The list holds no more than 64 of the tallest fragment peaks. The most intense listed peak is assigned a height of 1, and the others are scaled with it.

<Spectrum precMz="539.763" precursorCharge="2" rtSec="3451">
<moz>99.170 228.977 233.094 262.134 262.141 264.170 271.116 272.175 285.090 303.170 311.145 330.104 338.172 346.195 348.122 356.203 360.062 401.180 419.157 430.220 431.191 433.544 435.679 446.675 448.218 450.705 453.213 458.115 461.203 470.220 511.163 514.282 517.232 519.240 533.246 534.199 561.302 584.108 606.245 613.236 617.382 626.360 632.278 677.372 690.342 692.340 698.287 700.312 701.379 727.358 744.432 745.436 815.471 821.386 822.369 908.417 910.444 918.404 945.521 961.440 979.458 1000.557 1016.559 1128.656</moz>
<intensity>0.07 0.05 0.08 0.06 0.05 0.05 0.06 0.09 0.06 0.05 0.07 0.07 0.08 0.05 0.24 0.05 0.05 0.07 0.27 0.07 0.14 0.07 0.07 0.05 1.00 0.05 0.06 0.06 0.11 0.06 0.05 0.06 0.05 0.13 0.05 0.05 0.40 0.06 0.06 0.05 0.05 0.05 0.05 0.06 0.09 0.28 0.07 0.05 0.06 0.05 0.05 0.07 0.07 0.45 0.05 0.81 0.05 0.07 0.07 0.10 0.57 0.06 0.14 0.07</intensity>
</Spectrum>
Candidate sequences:
1. VASEMIWDK: 99%
PTMs: none
Formula: C48H75N11O15S
Bonds covered: 7 of 8
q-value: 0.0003
Protein: Probable mitochondrial-processing peptidase subunit beta (qcr1, Q9P7X1)
Position in protein: 421-429
Observed mass: 1077.511 Da
Annotated peaks: 262.141 is y2, 348.122 is internal SEM, 419.157 is internal ASEM, 431.191 is y3-NH3, 448.218 is y3, 461.203 is internal SEMI, 561.302 is y4, 692.340 is y5, 821.386 is y6, 908.417 is y7, 961.440 is y8-H2O, 979.458 is y8

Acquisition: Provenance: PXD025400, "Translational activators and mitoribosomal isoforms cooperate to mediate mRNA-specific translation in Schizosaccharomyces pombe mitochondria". The sample was sourced from Schizosaccharomyces pombe 927. Anti-cMyc immunoprecipitation from mitochondria (Mg2+), short SDS-PAGE migration, Coomassie staining, in-gel trypsin digestion; nanoElute C18 Aurora column 100 min gradient, timsTOF Pro PASEF DDA, m/z 100-1700. Protein cleavage by trypsin. The peptides were measured on timsTOF Pro.